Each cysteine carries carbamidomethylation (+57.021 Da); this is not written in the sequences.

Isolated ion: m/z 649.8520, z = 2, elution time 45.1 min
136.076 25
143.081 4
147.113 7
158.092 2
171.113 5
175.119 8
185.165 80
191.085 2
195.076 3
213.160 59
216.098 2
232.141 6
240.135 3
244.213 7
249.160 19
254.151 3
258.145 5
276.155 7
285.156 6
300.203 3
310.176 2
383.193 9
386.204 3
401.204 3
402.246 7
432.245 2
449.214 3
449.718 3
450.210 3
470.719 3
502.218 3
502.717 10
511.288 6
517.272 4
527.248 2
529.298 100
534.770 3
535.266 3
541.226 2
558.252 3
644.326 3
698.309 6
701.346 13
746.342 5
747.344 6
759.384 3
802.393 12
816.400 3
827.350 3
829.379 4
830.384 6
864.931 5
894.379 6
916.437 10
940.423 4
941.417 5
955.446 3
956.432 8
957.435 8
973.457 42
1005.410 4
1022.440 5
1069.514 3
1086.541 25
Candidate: LVIGNTGDPGVEK (confidence 0.99)
Mods: none
Elemental formula: C56H95N15O20
Error: +1.3 ppm
Cleavages seen: 10 of 12
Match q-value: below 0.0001
Protein match: GTPase-activator protein for Ras family GTPase (EHI_017630, C4M3G8)
Residues: 135-147
Protein's organism: Entamoeba histolytica
Stretches of unproven order: L1-V2, G10-V11
Peaks accounted for: 147.113 is y_1, 171.113 is int(IG), 185.165 is a_2, 213.160 is b_2, 216.098 is int(NT), 254.151 is int(PGV), 258.145 is y_2-H2O, 276.155 is y_2, 285.156 is int(IGN), 383.193 is int(PGVE), 386.204 is int(IGNT), 432.245 is y_4, 449.718 is y_9-H2O++, 450.210 is y_9-NH3++, 511.288 is y_5-H2O, 529.298 is y_5, 534.770 is y_11-H2O++, 535.266 is y_11-NH3++, 644.326 is y_6, 701.346 is y_7, 802.393 is y_8, 916.437 is y_9, 955.446 is y_10-H2O, 956.432 is y_10-NH3, 957.435 is y_10-NH3 isotope, 973.457 is y_10, 1069.514 is y_11-NH3, 1086.541 is y_11

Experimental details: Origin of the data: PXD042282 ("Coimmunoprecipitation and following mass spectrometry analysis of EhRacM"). The sample was sourced from Entamoeba histolytica HM-1:IMSS. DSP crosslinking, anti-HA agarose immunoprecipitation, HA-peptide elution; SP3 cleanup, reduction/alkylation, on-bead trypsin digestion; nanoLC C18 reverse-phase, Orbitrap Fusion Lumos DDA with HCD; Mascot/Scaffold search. The sample: strain: HM-1:IMSS; material: trophozoites; genotype: empty vector (pEhEx-HA mock); treatment: DSP crosslinking; medium: BIS medium; extract: anti-HA co-immunoprecipitation eluate. The peptides result from digestion with trypsin. The spectra were recorded on Orbitrap Fusion Lumos.